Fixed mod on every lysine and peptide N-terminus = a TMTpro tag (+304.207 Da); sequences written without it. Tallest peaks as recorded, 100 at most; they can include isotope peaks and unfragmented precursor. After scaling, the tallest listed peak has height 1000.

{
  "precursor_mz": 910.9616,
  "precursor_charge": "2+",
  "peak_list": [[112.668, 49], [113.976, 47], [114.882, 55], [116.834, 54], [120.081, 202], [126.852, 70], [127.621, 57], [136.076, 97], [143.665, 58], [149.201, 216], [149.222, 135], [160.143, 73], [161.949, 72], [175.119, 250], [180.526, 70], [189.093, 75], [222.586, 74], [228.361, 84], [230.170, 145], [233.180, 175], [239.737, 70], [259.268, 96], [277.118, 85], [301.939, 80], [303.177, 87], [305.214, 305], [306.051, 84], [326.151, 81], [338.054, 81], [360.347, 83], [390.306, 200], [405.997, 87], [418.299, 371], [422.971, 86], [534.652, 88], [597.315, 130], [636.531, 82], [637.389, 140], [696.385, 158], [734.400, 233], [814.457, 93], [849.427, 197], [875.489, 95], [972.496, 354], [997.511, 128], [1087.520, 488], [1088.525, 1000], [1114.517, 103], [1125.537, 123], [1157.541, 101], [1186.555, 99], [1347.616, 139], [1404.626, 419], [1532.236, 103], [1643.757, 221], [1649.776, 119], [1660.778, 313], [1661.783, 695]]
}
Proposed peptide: LGSGN(+0.98)DFEVFFQR (99%)
Modifications: deamidation on N5; Chemical formula: C77[13C]7H122N18[15N]2O25; Calculated monoisotopic mass: 1819.9066 Da; Mass error: +1.1 ppm; Matched intensity: 33%; Bonds covered: 7 of 12; Source protein: Glutamate carboxypeptidase 2 (Folh1, O35409); Location: 517-529; Protein's organism: Mus musculus; Precursor neutral mass: 1819.909 Da; Stretches of unproven order: G2-N5, F7-E8
Marked peaks: 120.081 = F immonium; 175.119 = y1; 303.177 = y2; 305.214 = whole tag; 390.306 = a1; 418.299 = b1; 597.315 = y4; 696.385 = y5; 734.400 = b5; 849.427 = b6; 972.496 = y7; 1087.520 = y8; 1125.537 = b8

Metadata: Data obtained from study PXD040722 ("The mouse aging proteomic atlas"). The sample comes from Mus musculus. Sample details: strain: C57BL/6J; genotype: wild type; mixed in run: ages 6, 15, 24 and 30 months. The protease used was trypsin. Instrument | Orbitrap Fusion Lumos.